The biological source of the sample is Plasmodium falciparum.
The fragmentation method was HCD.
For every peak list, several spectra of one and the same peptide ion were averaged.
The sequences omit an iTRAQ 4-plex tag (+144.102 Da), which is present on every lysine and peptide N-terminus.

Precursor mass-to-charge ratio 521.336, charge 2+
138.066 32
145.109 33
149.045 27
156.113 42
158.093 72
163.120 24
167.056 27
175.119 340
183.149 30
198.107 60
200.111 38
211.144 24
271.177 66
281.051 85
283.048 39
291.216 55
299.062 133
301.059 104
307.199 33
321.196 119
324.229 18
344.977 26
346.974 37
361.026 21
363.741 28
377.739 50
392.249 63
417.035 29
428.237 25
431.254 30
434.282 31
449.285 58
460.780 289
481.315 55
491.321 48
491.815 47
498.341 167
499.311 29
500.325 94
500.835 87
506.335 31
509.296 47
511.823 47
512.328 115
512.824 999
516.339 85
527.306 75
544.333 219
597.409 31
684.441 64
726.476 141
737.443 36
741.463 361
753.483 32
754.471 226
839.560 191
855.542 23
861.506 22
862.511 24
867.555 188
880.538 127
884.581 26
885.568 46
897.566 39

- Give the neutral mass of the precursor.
  In daltons, 1040.657, from (m/z − 1.00728) × 2.

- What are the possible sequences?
  RGSVPILR, 0.99

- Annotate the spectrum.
  175.12 -> y1; 498.34 -> y4; 597.41 -> y5; 684.44 -> y6; 741.46 -> y7; 544.33 -> b4; 321.20 -> b5^2+; 754.47 -> b6; 377.74 -> b6^2+; 867.56 -> b7; 434.28 -> b7^2+; 158.09 -> y1-NH3; 271.18 -> y2-NH3; 481.32 -> y4-NH3; 428.24 -> b3-NH3; 527.31 -> b4-NH3; 737.44 -> b6-NH3; 516.34 -> a4; 726.48 -> a6; 839.56 -> a7; 512.33 -> precursor-H2O^2+; 512.82 -> precursor-NH3^2+; 183.15 -> PI-CO internal; 211.14 -> PI internal; 324.23 -> PIL internal; 145.11 -> whole tag